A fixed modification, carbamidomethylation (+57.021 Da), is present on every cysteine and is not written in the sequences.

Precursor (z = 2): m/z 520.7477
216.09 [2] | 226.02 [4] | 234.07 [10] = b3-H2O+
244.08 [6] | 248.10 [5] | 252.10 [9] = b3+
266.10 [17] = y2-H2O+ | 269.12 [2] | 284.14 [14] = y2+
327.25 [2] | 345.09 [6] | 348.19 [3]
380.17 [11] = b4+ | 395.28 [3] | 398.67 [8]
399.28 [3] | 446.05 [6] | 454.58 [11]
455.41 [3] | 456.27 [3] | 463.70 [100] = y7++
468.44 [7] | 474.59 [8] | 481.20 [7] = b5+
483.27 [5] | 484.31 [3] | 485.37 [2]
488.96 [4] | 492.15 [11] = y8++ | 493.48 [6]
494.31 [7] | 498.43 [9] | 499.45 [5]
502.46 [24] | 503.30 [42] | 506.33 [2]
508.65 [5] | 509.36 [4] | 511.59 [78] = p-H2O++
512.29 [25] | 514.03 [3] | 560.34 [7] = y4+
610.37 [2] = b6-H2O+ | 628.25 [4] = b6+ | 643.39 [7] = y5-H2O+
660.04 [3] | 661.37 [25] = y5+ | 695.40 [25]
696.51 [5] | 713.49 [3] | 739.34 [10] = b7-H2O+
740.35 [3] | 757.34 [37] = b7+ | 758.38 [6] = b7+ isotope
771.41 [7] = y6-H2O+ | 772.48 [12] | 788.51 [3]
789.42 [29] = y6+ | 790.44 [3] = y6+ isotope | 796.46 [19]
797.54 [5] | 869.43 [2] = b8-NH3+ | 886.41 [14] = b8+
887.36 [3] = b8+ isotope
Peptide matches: {"GGHQTFEEK[Label:13C(6)15N(2)]": "confident"}
Share of listed intensity explained: 58%; Bond coverage: 8 of 8; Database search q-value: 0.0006; Order taken from the database: none

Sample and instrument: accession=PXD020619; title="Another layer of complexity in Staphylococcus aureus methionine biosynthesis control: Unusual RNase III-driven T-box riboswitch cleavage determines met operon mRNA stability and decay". Material from Staphylococcus aureus subsp. aureus str. Newman was analysed. The protease here was trypsin. Fragmentation technique: CID. MS2 resolution: low (0.5 m/z tolerance).